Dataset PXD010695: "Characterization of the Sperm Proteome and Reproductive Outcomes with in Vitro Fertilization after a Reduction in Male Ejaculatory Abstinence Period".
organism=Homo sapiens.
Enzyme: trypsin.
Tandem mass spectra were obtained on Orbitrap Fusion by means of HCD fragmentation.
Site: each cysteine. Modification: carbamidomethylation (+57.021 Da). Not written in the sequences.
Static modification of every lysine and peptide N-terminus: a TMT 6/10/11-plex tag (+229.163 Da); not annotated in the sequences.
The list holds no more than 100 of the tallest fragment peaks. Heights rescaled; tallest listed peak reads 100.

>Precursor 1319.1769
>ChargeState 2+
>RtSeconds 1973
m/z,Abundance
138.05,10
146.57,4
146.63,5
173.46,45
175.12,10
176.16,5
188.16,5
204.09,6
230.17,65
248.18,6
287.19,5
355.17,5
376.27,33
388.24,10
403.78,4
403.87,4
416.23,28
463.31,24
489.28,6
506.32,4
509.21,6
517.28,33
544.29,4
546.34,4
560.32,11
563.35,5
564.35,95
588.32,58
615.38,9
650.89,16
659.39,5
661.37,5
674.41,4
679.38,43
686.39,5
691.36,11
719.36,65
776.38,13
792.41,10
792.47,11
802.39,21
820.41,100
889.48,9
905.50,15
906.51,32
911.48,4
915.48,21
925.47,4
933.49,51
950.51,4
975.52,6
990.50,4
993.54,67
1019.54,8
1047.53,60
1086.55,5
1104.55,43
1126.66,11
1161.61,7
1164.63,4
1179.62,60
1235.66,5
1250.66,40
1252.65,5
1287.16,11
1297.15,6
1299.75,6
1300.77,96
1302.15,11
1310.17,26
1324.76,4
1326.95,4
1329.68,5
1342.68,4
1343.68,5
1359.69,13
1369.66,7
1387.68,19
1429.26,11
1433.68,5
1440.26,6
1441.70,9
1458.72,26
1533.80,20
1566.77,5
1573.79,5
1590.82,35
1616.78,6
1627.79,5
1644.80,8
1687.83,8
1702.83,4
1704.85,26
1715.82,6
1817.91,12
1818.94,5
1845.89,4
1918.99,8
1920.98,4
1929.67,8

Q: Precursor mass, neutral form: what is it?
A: 2636.339 Da = 2 × (m/z − 1.00728).

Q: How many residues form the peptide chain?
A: 20 residues.

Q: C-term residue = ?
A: Lysine [K].

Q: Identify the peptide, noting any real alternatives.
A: GETAMTINGPWAWSNIDTSK 99%

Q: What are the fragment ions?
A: 820.41 -> b6 | 564.35 -> y3 | 993.54 -> y7 | 230.17 -> tag ion | 719.36 -> b5 | 1179.62 -> y8 | 1047.53 -> b8 | 588.32 -> b4 | 933.49 -> b7 | 1104.55 -> b9 | 679.38 -> y4 | 1250.66 -> y9 | 1590.82 -> y12 | 376.27 -> y1 | 517.28 -> b3 | 906.51 -> y6 | 416.23 -> b2 | 1458.72 -> b12 | 1704.85 -> y13 | 1310.17 -> parent-18^2 | 463.31 -> y2 | 802.39 -> b6-18 | 915.48 -> b7-18 | 1533.80 -> y11 | 1387.68 -> b11 | 905.50 -> a7 | 1359.69 -> a11 | 560.32 -> a4 | 792.47 -> y5 | 691.36 -> a5 | 388.24 -> a2 | 792.41 -> a6 | 889.48 -> y6-17 | 1441.70 -> b12-17 | 1687.83 -> y13-17 | 1019.54 -> a8 | 1644.80 -> b13 | 1918.99 -> y15 | 1161.61 -> y8-18 | 975.52 -> y7-18 | 489.28 -> a3 | 355.17 -> internal PWA | 661.37 -> y4-18 | 1627.79 -> b13-17 | 1573.79 -> y12-17 | 287.19 -> b1 | 1086.55 -> b9-18 | 1845.89 -> b15 | 546.34 -> y3-18

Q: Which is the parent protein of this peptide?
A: Maltose/maltodextrin-binding periplasmic protein (malE, P0AEX9, Escherichia coli), residues 246 to 265.

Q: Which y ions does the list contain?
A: y1, y2, y3, y4, y5, y6, y7, y8, y9, y11, y12, y13 and y15.

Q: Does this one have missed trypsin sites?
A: Missed sites: 0.

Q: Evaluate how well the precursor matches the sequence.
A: We calculate m/z 1319.1728, so the error is +3.1 ppm.